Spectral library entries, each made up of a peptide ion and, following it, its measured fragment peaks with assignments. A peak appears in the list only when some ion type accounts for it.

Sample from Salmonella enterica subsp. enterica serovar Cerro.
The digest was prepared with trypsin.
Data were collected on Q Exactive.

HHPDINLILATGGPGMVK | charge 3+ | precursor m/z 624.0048
129.102, 151 y_1-H2O
130.087, 74 y_1-NH3
147.113, 184 y_1
155.082, 64 int. GP
157.134, 84 int. LA-CO
159.077, 30 int. TG
185.129, 101 int. LA
199.181, 88 int. LI-CO
201.123, 93 int. DI-CO
212.103, 33 int. GGP
213.087, 41 int. PD
216.098, 82 int. TGG
227.175, 68 int. LI
228.134, 34 int. IN
229.117, 69 int. DI
246.181, 117 y_2
247.129, 79 a_2
269.124, 34 int. GGPG
275.125, 578 b_2
286.121, 65 int. PGM
300.647, 33 b_5²⁺
357.669, 526 b_6²⁺
377.221, 79 y_3
385.192, 34 int. PGMV
400.214, 216 y_9-H2O²⁺
414.211, 610 b_7²⁺
440.215, 87 int. PDIN
456.754, 72 y_10-H2O²⁺
470.754, 156 b_8²⁺
487.204, 108 b_4
527.299, 37 b_9²⁺
531.296, 308 y_5
553.296, 162 int. PDINL
588.316, 237 y_6
600.287, 171 b_5
645.338, 615 y_7
714.331, 910 b_6
746.385, 628 y_8
799.412, 367 y_9-H2O
817.423, 599 y_9
827.415, 999 b_7
912.502, 187 y_10-H2O
930.505, 562 y_10
940.497, 481 b_8
1025.575, 36 y_11-H2O
Estimated confidence: very high